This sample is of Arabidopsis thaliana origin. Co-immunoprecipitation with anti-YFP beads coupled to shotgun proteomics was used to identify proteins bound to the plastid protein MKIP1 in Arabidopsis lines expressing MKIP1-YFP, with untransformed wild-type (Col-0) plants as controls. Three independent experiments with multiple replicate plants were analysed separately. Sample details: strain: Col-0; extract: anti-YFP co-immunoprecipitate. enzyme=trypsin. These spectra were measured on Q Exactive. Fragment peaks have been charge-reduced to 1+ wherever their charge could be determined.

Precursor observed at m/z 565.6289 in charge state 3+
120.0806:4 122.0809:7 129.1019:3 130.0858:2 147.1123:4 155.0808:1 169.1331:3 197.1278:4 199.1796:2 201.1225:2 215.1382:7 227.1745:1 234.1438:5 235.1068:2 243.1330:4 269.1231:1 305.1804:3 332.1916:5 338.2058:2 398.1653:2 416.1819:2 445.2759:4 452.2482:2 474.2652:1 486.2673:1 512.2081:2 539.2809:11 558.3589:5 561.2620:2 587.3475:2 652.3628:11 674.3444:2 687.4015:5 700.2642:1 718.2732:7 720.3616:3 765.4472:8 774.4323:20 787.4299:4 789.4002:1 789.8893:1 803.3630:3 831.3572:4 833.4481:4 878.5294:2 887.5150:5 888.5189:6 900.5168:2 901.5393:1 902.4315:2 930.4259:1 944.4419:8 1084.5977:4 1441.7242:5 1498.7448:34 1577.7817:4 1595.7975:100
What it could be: {"VPGNENPSILISFASK, carrying a sodium ion in place of a proton (+21.982 Da) at an undetermined site": 0.90}
Fragment assignments:
147.1123  y1
234.1438  y2
305.1804  y3
452.2482  y4
539.2809  y5
652.3628  y6
765.4472  y7
878.5294  y8
1441.7242  y13
1498.7448  y14
1595.7975  y15
197.1278  b2
930.4259  b9
129.1019  y1-18
130.0858  y1-17
1577.7817  y15-18
789.4002  y15-18^2+
789.8893  y15-17^2+
169.1331  a2
902.4315  a9
155.0808  PG internal
199.1796  IL-28 internal
201.1225  SI internal
227.1745  IL internal
235.1068  SF internal
269.1231  PGN internal
120.0806  immonium F